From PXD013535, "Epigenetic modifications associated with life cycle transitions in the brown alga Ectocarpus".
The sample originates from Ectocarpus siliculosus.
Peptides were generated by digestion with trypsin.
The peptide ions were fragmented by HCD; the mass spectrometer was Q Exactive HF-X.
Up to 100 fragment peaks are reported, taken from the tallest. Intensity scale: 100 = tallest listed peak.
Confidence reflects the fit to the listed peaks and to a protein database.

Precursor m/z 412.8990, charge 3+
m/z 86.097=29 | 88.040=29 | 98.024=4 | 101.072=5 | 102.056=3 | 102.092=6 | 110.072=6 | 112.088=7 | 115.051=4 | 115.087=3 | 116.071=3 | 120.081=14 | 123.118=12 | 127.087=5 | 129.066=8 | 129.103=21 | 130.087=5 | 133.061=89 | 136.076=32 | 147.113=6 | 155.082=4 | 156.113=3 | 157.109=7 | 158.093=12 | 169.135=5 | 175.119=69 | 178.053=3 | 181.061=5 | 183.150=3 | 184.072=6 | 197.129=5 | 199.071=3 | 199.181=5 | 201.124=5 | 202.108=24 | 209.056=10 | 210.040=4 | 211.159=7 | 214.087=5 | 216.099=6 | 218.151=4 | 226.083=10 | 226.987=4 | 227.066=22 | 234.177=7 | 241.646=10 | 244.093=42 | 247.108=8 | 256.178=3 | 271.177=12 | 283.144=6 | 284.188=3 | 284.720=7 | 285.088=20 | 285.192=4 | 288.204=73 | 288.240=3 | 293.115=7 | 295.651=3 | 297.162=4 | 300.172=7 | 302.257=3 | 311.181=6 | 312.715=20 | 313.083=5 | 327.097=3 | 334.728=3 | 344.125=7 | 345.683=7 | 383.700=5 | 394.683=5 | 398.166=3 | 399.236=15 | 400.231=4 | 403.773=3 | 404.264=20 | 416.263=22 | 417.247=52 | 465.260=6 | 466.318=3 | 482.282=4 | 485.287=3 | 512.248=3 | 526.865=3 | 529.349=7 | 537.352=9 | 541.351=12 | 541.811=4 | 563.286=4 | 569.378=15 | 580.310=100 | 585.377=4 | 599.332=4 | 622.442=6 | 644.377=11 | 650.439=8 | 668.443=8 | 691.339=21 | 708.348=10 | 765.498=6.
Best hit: GPRPGQDLQLR
Chance of being right: 99%
Mods: none | Precursor error: +1.4 ppm | Bonds covered: 8 of 10 | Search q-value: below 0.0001 | Protein match: Heat shock protein 40 (Hsp, D8LIJ8) | Position in protein: 239-249 | Species: Ectocarpus siliculosus | Residues whose order the peaks leave open: G1-P2, P4-G5
Fragment ions:
m/z 86.10: imm. L/I
m/z 88.04: imm. D
m/z 101.07: imm. Q
m/z 112.09: imm. R-NH3
m/z 127.09: a2
m/z 155.08: b2
m/z 157.11: y1-H2O
m/z 158.09: y1-NH3
m/z 175.12: y1
m/z 271.18: y2-NH3
m/z 288.20: y2
m/z 297.16: b6++
m/z 311.18: b3
m/z 398.17: int PGQD
m/z 399.24: y3-NH3
m/z 416.26: y3
m/z 465.26: b5
m/z 529.35: y4
m/z 541.81: y9++
m/z 644.38: y5
m/z 708.35: b7
Likely also present: RVPIALR (2+), giving b2 256.18, b4 466.32, b5 537.35, y5 569.38, b6 650.44, y6 668.44